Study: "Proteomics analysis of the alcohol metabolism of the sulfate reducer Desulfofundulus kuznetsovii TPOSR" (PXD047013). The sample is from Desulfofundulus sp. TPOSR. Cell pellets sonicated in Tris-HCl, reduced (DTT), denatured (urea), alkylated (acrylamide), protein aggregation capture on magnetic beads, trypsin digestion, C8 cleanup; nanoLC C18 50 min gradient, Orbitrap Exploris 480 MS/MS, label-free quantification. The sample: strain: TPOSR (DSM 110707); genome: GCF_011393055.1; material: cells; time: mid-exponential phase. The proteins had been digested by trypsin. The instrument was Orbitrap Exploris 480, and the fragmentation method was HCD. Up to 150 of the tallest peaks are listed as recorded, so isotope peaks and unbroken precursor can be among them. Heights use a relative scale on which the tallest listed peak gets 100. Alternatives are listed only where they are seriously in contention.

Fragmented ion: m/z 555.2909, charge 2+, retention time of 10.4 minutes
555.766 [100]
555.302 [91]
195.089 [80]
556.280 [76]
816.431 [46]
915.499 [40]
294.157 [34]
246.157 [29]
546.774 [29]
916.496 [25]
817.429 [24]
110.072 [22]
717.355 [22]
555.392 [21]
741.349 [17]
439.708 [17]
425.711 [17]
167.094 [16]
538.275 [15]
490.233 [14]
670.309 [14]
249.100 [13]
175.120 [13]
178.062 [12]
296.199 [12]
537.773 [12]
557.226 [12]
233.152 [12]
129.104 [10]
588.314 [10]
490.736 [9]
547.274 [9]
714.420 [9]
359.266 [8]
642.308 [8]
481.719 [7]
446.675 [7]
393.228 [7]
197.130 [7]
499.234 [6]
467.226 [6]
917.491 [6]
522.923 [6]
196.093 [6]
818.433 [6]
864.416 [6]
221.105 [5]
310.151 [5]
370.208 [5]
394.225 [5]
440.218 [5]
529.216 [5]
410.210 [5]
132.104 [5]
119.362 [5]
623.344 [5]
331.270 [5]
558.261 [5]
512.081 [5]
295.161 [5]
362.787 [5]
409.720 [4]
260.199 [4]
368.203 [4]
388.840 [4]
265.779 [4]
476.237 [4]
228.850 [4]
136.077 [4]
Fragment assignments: 175.12 y1, 246.16 y2, 588.31 y5, 717.36 y6, 816.43 y7, 915.50 y8, 195.09 b2, 294.16 b3, 393.23 b4, 864.42 b8, 167.09 a2, 546.77 prec-NH3++, 110.07 Imm-H, 196.09 b2 M+1, 295.16 b3 M+1, 547.27 prec-NH3++ M+1, 817.43 y7 M+1, 818.43 y7 M+2, 916.50 y8 M+1, 917.49 y8 M+2
Suggested sequence: GHVVEINDAR
Posterior probability: 99%
Modifications: none | Calculated mass: 1108.5625 Da | Intensity explained: 40% | Neutral mass: 1108.567 Da